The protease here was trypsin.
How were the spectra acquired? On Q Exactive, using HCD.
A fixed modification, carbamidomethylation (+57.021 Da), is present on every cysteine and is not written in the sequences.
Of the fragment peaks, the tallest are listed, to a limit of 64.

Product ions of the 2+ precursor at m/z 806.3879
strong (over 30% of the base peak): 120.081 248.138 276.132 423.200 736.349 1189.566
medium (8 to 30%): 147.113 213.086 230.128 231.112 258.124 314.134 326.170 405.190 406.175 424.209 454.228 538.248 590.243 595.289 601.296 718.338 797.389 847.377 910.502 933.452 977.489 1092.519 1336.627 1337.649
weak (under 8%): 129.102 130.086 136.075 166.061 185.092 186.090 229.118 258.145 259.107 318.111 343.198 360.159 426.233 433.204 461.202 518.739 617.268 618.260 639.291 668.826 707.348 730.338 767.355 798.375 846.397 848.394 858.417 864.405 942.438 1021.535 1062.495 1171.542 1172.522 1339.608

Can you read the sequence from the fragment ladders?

A neutral mass of 1610.761 Da follows from the precursor at m/z 806.3879 with charge 2+.

In the y series, reading runs from the C-terminus and begins at water plus a proton (19.018):
y1 147.113: +128.095 = K
y? 538.248: +391.135 = residues not identified by this step
y? 639.291: +101.043 = T
y? 736.349: +97.058 = P
y? 864.405: +128.056 = Q
y? 977.489: +113.084 = L/I
y? 1092.519: +115.030 = D
End of the y ladder to MH+: 519.25 = residues not identified by this step

Stepping through the b ions from the N-terminus, beginning from a proton (1.007):
b2 276.132: +275.125 = tentatively F + Q, or K + M(+15.99), order unknown
b3 423.200: +147.068 = F
b? 1189.566: +766.366 = residues not identified by this step
b? 1336.627: +147.061 = F
Going from the last b ion to the whole peptide (MH+ minus water): 257.13 = tentatively A + W, or E + K, or R + T, order unknown

The complement of y 1092.519 lies 97.06 from b 423.200: P
The complement of y 538.248 lies 115.04 from b 1189.566: D
The complement of y 147.113 lies 129.04 from b 1336.627: E

Partial sequence: {275.125}FPDLQPTDFEK. Mass does not tell L from I, so L stands for either.

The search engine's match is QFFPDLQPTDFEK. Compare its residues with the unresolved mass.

QF accounts for the 275.125 gap (calc. 275.127).
Calculated mass 1610.762 Da; observed 1610.761 Da.

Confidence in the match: 0.99
Fragment assignments: 120.081 (imm. F) | 129.102 (y1-H2O) | 130.086 (y1-NH3) | 147.113 (y1) | 185.092 (internal-PD-CO) | 213.086 (internal-PD) | 229.118 (internal-DL) | 248.138 (a2) | 258.124 (b2-H2O) | 258.145 (y2-H2O) | 259.107 (b2-NH3) | 276.132 (b2) | 314.134 (internal-PTD) | 326.170 (internal-PDL) | 360.159 (y6-NH3 2+) | 405.190 (b3-H2O) | 406.175 (b3-NH3) | 423.200 (b3) | 454.228 (internal-PDLQ) | 461.202 (internal-PTDF) | 538.248 (y4) | 590.243 (internal-PTDFE) | 595.289 (y10 2+) | 617.268 (b5-H2O) | 618.260 (b5-NH3) | 639.291 (y5) | 668.826 (y11 2+) | 718.338 (y6-H2O) | 736.349 (y6) | 797.389 (prec-H2O 2+) | 846.397 (y7-H2O) | 847.377 (y7-NH3) | 858.417 (b7-H2O) | 864.405 (y7) | 977.489 (y8) | 1092.519 (y9) | 1171.542 (b10-H2O) | 1172.522 (b10-NH3) | 1189.566 (b10) | 1336.627 (b11)